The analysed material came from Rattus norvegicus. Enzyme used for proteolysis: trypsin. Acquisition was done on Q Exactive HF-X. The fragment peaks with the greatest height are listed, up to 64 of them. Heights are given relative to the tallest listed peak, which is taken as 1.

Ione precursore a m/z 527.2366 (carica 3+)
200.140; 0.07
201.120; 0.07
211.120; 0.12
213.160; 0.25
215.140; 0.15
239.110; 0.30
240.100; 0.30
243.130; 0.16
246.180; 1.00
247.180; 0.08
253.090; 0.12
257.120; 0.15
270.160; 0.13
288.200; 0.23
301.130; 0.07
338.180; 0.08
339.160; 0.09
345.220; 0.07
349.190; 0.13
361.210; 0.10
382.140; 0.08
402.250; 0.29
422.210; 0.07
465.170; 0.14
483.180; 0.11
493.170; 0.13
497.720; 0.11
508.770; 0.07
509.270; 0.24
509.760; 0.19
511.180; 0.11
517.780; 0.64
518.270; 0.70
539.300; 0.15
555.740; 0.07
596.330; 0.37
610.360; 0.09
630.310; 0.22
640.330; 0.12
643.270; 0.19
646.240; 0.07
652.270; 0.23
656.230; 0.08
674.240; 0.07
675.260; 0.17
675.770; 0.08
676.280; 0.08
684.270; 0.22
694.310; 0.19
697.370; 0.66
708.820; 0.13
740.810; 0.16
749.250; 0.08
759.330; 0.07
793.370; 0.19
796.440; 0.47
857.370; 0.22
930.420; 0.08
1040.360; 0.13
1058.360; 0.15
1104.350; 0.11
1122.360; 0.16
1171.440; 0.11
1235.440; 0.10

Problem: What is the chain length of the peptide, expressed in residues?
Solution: 13 residues.

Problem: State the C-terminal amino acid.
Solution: That is lysine (K).

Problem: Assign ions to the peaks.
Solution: 246.180 is y2, 361.210 is y3, 694.310 is y6, 857.370 is y7, 497.720 is y8++, 684.270 is y11++, 740.810 is y12++, 213.160 is b2, 630.310 is y6-CH4SO, 793.370 is y7-CH4SO, 675.260 is y11-H2O++, 675.770 is y11-NH3++, 708.820 is y12-CH4SO++, 511.180 is internal-EEDH

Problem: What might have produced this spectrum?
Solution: VLEEDHYGM[+15.9949]EDVK
Probability: 99%

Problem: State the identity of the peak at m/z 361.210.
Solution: For m/z 361.210, the assignment is y3: the last 3 residues (DVK), charge 1+.